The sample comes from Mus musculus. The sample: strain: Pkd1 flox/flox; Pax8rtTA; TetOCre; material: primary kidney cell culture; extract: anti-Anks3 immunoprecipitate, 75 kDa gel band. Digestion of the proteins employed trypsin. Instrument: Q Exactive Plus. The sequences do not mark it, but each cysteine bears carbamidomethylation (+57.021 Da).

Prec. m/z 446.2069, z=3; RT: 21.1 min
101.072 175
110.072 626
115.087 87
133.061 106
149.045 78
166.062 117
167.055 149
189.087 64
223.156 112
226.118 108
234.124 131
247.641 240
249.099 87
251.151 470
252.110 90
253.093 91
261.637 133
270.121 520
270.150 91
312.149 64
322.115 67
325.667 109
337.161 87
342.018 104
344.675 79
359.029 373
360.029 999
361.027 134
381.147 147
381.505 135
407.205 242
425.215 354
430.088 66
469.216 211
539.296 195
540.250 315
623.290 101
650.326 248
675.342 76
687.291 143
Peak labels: y1 +N = 133.061, y2 +H = 270.121, y4 +AQ = 469.216, y5 +A = 540.250, y6 +M(ox) = 687.291, b2 +LH = 251.151, b4 +SS = 425.215, b5++ +P = 261.637, b6 +Q = 650.326, b6++ = 325.667, y2-H2O = 252.110, y2-NH3 = 253.093, y6-CH4SO = 623.290, b4-H2O = 407.205, a2 = 223.156, internal PQ = 226.118, internal AQH = 337.161, Imm-Q = 101.072, Imm-H = 110.072
Best candidate: LHSSPQM(ox)AAQHN
Certainty: 0.99
Next best: none
Modified residues: oxidation on M7 | Precursor mass error: -0.1 ppm | Intensity explained: 55% | Backbone bonds with an ion: 8 of 11 | Observed mass: 1335.599 Da | Termini: one end was not made by the enzyme